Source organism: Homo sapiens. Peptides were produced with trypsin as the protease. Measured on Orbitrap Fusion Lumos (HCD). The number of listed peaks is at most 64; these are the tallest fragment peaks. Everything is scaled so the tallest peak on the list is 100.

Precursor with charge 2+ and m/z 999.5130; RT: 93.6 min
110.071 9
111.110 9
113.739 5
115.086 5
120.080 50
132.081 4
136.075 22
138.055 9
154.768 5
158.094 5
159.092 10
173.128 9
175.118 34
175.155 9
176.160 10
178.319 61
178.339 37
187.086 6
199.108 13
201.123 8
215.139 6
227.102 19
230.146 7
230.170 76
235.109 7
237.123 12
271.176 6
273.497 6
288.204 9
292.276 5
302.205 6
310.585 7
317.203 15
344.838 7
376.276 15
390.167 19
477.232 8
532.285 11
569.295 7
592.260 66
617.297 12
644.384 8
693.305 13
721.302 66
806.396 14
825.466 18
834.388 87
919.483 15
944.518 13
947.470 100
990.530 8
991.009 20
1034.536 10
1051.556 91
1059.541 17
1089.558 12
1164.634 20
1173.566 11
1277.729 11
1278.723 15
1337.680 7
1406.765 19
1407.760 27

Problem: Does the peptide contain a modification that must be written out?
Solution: Yes, the peptide has a TMT 6/10/11-plex tag on the N-terminus and carbamidomethylation on C2.

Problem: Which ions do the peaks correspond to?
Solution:
175.118 → y1 +R
288.204 → y2 +I
825.466 → y6
1051.556 → y8 +PE
1164.634 → y9 +I
1277.729 → y10 +L
1406.765 → y11 +E
317.203 → b1 +[TMT6plex]-S
477.232 → b2 +C[Carbamidomethyl]
592.260 → b3 +D
721.302 → b4 +E
834.388 → b5 +L
947.470 → b6 +I
1173.566 → b8 +PE
158.094 → y1-NH3
271.176 → y2-NH3
532.285 → y4-NH3
1034.536 → y8-NH3
693.305 → a4
806.396 → a5
991.009 → prec-NH3^2+
199.108 → internal PE-CO
227.102 → internal PE
390.167 → internal PEY
617.297 → internal PEYLN
120.080 → imm(F)
136.075 → imm(Y)
230.170 → intact tag
1278.723 → y10 13C
1407.760 → y11 13C

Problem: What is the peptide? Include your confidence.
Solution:
  [TMT6plex]-SC[Carbamidomethyl]DELIPEYLNFIR	0.99

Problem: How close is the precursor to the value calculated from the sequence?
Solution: The calculated m/z is 999.5138, so the error is -0.8 ppm.

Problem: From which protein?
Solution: Heat shock protein HSP 90-beta (HSP90AB1, P08238), residues 365 to 378.

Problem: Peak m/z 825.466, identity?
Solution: The peak at m/z 825.466 comes from y6, that is, the last 6 residues (YLNFIR), charge 1+.

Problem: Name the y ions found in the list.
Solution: y1, y2, y6, y8, y9, y10 and y11.